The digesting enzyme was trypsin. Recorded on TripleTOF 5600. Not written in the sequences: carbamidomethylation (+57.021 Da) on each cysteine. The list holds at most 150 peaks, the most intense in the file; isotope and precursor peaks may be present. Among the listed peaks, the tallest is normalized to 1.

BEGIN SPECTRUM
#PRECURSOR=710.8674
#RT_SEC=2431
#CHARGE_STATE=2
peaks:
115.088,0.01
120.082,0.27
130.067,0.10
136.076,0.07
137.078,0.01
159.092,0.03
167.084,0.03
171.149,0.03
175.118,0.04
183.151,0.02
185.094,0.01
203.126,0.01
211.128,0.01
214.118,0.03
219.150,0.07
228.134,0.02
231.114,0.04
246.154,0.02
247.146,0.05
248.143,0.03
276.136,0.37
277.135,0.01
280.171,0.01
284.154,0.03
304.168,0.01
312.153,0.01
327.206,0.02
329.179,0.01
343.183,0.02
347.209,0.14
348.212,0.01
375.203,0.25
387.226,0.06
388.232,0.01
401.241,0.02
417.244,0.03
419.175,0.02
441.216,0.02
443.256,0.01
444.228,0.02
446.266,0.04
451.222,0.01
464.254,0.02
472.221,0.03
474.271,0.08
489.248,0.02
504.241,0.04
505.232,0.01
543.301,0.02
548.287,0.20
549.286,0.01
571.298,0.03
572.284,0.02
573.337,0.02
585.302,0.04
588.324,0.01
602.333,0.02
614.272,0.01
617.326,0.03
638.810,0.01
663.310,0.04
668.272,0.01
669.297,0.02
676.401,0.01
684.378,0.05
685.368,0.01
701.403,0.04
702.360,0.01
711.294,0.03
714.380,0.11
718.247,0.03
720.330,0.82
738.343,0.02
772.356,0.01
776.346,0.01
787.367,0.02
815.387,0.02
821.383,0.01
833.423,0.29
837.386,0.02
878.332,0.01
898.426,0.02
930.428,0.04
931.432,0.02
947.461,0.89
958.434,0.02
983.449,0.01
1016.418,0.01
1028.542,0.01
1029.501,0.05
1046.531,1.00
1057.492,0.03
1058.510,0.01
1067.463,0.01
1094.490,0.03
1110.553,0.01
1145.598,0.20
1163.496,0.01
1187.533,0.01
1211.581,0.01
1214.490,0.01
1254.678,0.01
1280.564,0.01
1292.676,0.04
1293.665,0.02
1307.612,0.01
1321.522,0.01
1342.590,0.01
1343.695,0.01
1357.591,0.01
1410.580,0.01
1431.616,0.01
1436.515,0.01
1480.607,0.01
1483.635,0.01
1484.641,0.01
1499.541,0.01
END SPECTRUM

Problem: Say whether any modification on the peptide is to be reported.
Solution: No.

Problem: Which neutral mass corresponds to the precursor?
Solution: From (m/z − 1.00728) × 2 we get 1419.720 Da.

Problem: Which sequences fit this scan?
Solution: GAFVVNLGDMLER
Estimated confidence: 99%

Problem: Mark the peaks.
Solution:
  120.082 imm. F
  175.118 y1
  214.118 int. VN
  219.150 int. FV-CO
  228.134 int. NL
  247.146 int. FV
  248.143 a3
  276.136 b3
  347.209 a4
  348.212 a4 M+1
  375.203 b4
  417.244 y3
  474.271 b5
  548.287 y4
  549.286 y4 M+1
  571.298 b6-NH3
  588.324 b6
  663.310 y5
  684.378 b7-NH3
  701.403 b7
  702.360 precursor-NH3²⁺
  720.330 y6
  833.423 y7
  930.428 y8-NH3
  931.432 y8-NH3 M+1
  947.461 y8
  1029.501 y9-NH3
  1046.531 y9
  1145.598 y10
  1292.676 y11